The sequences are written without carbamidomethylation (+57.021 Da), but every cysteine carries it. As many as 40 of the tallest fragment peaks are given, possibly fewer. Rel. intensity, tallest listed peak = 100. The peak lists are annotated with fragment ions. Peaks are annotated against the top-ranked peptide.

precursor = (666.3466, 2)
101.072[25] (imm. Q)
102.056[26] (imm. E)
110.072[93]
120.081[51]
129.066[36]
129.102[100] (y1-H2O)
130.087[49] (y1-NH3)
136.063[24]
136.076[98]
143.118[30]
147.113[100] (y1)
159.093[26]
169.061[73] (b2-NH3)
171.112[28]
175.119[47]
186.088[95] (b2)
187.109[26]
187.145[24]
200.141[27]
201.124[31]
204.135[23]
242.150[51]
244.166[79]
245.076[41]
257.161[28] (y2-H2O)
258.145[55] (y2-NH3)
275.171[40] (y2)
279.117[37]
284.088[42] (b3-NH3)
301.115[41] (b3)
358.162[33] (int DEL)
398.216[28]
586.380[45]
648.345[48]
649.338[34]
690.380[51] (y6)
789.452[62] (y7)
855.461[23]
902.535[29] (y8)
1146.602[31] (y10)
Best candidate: GQDELVNSTIQK
Probability correct: 0.99
Mods: none
Molecular formula: C55H94N16O22
Calculated monoisotopic mass: 1330.6729 Da
Mass error: +4.3 ppm
Share of listed intensity explained: 48%
Residues whose order the peaks leave open: G1-Q2, N7-I10

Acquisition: Organisms in this study: Caenorhabditis elegans and Homo sapiens. Protease: trypsin. Instrument = Q Exactive HF; fragmentation = HCD.